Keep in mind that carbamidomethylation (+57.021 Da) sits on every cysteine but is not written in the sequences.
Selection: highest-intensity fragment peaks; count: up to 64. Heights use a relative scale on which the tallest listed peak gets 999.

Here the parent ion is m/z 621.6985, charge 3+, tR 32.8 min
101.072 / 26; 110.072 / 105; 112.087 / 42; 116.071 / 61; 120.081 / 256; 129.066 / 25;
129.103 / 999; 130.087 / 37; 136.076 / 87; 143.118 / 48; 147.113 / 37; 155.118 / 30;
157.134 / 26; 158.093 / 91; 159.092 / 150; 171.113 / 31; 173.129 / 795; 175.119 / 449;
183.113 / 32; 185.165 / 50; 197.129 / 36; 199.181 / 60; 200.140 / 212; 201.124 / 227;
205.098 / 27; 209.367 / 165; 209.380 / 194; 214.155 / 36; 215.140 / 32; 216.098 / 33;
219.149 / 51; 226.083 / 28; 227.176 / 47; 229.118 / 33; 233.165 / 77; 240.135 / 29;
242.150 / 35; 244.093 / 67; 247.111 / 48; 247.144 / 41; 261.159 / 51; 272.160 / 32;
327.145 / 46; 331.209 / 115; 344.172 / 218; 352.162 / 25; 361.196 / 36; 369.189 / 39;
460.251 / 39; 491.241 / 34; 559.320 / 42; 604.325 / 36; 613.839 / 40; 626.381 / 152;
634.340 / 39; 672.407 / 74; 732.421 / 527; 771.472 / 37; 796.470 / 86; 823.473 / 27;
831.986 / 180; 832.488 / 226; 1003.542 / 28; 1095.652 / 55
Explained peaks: 175.119 [y1 +R], 331.209 [y3 +GV], 460.251 [y4 +E], 559.320 [y5 +V], 672.407 [y6 +L], 771.472 [y7 +V], 1095.652 [y10 +PNI], 626.381 [y11^2+ +R], 732.421 [y13^2+ +PD], 796.470 [y14^2+ +K], 831.986 [y15^2+ +A], 201.124 [b2 +SL], 272.160 [b3 +A], 158.093 [y1-17], 823.473 [y15-17^2+], 183.113 [b2-18], 173.129 [a2], 200.140 [int. AK], 229.118 [int. VE], 369.189 [int. PDR], 112.087 [Imm-R-17], 832.488 [y15^2+ M+1]
Match: SLAKPDRPNIVLVEGVR 0.99
Mods: none; Elemental formula: C82H143N25O24; Calculated mass: 1862.0738 Da; Precursor mass error: -0.1 ppm; Observed mass: 1862.074 Da; Stretches of unproven order: S1-L2, P5-D6, P8-I10, G15-V16

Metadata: Organism of origin: Macrostomum lignano. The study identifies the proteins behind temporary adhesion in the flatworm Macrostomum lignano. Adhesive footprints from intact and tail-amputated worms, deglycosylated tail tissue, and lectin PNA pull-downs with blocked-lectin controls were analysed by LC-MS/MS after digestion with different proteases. Protease: trypsin. Setup: Q Exactive, HCD.